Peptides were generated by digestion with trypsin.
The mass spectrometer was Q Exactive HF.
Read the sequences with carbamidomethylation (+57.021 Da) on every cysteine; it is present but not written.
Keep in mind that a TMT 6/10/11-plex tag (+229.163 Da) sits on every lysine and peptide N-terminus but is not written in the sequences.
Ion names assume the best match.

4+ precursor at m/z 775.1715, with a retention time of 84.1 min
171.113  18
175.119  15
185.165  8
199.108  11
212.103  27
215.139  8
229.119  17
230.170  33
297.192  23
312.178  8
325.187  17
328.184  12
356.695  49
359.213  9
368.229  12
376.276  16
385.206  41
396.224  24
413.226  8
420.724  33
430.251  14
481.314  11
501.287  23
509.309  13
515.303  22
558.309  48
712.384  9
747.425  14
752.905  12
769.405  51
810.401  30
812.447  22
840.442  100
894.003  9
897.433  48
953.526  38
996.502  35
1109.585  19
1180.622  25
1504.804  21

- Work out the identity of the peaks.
  175.119 y1+, 312.178 y2+, 413.226 y3+, 810.401 y6+, 897.433 y7+, 996.502 y8+, 1109.585 y9+, 1180.622 y10+, 1504.804 y14+, 752.905 y14++, 359.213 b1+, 430.251 b2+, 501.287 b3+, 558.309 b4+, 712.384 b6+, 769.405 b7+, 840.442 b8+, 953.526 b9+, 812.447 a8+, 171.113 internal GL, 199.108 internal TP, 212.103 internal GPG, 215.139 internal LT, 229.119 internal VE, 325.187 internal PGGL, 396.224 internal PGGAL, 509.309 internal PGGLAL, 230.170 tag ion

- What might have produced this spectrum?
  EAAGPGGALVELTPTPGGLALVSPYHTHR
Assignment confidence: high, 99%